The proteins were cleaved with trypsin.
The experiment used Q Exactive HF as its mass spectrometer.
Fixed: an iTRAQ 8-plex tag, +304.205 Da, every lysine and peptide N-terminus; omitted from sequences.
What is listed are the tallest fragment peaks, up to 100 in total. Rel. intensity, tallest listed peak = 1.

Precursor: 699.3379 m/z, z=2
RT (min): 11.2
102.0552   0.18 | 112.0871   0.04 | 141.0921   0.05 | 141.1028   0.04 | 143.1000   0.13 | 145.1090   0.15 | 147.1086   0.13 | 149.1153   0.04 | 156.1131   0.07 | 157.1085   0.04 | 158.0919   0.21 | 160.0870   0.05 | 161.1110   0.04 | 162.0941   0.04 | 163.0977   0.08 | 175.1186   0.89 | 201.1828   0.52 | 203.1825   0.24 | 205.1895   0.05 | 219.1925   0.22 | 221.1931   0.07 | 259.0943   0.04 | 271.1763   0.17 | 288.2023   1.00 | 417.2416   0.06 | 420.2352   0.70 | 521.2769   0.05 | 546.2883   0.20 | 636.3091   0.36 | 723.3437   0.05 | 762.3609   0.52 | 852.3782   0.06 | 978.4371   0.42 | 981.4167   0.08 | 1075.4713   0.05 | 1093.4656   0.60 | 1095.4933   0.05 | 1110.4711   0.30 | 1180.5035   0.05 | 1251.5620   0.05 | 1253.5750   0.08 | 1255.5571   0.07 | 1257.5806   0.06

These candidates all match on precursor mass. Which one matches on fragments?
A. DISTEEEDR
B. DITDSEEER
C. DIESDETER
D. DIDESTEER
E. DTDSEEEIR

E fits best. The b and y ion matches total 3 for A, 3 for B, 3 for C, 3 for D and 13 for E.

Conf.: 99%
Peak assignments: y1 = 175.1186, y2 = 288.2023, y3 = 417.2416, y4 = 546.2883, y6 = 762.3609, y8 = 978.4371, b1 = 420.2352, b2 = 521.2769, b3 = 636.3091, b4 = 723.3437, b5 = 852.3782, b6 = 981.4167, b7 = 1110.4711, y1-H2O = 157.1085, y1-NH3 = 158.0919, y2-NH3 = 271.1763, imm E = 102.0552, imm R-NH3 = 112.0871